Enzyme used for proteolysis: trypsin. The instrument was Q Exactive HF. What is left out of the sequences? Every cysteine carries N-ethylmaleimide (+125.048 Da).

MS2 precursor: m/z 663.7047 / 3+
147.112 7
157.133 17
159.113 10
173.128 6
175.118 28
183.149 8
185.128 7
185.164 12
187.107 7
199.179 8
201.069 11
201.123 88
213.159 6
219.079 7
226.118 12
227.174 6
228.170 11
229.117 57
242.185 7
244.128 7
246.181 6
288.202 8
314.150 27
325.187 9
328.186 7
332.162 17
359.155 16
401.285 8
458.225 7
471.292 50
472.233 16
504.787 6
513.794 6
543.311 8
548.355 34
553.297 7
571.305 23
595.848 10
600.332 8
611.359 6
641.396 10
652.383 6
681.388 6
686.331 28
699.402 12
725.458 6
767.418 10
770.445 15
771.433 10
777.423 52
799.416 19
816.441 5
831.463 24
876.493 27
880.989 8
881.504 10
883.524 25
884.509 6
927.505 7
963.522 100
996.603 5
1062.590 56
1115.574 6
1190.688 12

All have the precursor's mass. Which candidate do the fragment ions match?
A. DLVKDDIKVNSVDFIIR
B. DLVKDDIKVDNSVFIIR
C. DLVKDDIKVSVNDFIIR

The answer is C. Matching the b and y ions to the spectrum gives 19 for A, 19 for B and 21 for C.

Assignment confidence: 99%
Annotated peaks: 159.11 is int. VS-CO, 175.12 is y(1), 185.16 is int. LV-CO, 187.11 is int. VS, 199.18 is int. II-CO, 201.12 is a(2), 213.16 is int. LV, 227.17 is int. II, 228.17 is int. VK, 229.12 is b(2), 242.19 is int. IK, 244.13 is int. KD, 288.20 is y(2), 328.19 is b(3), 359.16 is int. KDD, 401.29 is y(3), 458.23 is int. VKDD, 504.79 is b(9)-H2O++, 513.79 is b(9)++, 543.31 is a(5), 548.36 is y(4), 553.30 is b(5)-H2O, 571.31 is b(5), 595.85 is y(10)++, 652.38 is y(11)++, 686.33 is b(6), 767.42 is y(13)++, 777.42 is y(6), 799.42 is b(7), 831.46 is y(14)++, 876.49 is y(7), 880.99 is y(15)++, 927.51 is b(8), 963.52 is y(8), 1062.59 is y(9), 1190.69 is y(10)